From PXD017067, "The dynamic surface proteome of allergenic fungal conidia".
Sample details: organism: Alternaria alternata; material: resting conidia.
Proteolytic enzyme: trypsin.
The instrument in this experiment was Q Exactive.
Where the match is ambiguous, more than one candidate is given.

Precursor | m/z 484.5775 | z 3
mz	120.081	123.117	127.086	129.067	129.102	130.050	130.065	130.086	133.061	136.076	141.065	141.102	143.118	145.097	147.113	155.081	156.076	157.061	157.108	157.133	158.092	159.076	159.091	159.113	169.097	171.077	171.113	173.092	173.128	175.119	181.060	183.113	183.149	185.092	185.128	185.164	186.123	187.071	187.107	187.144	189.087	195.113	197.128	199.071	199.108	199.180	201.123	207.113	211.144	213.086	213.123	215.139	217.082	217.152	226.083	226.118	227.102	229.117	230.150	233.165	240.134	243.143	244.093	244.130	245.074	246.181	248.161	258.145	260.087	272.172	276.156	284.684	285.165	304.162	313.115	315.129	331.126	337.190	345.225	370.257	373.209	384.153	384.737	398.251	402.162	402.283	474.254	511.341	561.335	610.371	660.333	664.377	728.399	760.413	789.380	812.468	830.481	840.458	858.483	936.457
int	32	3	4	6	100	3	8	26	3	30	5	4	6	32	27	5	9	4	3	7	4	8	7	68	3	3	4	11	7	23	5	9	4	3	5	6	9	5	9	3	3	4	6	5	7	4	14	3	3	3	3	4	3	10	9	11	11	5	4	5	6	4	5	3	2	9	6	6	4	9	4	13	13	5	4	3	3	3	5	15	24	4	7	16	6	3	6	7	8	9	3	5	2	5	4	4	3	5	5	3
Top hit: TATGGKFEWTPEK (0.99)
Mods: none
Molecular formula: C66H98N16O21
Calculated monoisotopic mass: 1450.7092 Da
Intensity explained: 35%
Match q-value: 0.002
Precursor neutral mass: 1450.711 Da
Peptide ends: one end was not made by the enzyme
Annotation: 120.08 is immonium F; 129.10 is y1-H2O; 130.09 is y1-NH3; 145.10 is a2; 147.11 is y1; 155.08 is b2-H2O; 159.09 is immonium W; 173.09 is b2; 187.11 is y3(2+); 229.12 is y4-NH3(2+); 243.14 is internal GGK; 258.15 is y2-H2O; 276.16 is y2; 373.21 is y3; 474.25 is y4; 660.33 is y5; 789.38 is y6; 936.46 is y7